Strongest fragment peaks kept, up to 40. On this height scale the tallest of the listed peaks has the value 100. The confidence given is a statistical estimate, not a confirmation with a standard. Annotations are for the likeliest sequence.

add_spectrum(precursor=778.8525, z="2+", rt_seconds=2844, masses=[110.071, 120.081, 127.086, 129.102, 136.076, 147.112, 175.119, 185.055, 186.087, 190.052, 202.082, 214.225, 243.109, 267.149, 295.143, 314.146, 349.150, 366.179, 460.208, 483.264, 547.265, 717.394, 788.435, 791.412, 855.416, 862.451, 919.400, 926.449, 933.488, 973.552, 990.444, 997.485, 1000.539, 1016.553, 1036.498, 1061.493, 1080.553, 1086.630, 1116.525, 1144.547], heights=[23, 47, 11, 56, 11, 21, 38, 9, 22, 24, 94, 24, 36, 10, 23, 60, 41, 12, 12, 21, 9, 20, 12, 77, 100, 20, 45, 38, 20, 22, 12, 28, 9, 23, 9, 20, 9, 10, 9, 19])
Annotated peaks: 175.119 [y(1)], 547.265 [y(4)], 919.400 [y(7)], 460.208 [y(7)^2], 990.444 [y(8)], 1061.493 [y(9)], 202.082 [b(2)], 349.150 [b(3)], 483.264 [y(4)-CH4SO], 855.416 [y(7)-CH4SO], 926.449 [y(8)-CH4SO], 997.485 [y(9)-CH4SO], 1144.547 [y(10)-CH4SO], 185.055 [b(2)-NH3], 366.179 [int. FFA], 120.081 [Imm-F]
Possible peptides:
  SNFFAAPQM(+15.99)PQM(+15.99)R (firm)
Elemental formula: C67H101N19O20S2; Theoretical neutral mass: 1555.6912 Da; Intensity explained: 49%; Backbone bonds with an ion: 7 of 12; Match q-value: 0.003; Organism: Dreissena polymorpha; Order not shown by the fragments: S1-N2, P7-M9, P10-M12

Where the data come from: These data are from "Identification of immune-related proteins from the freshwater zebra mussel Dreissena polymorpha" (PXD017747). Sample source (organism): Dreissena polymorpha. Enzymatic digestion was performed using trypsin. Instrument = Q Exactive HF.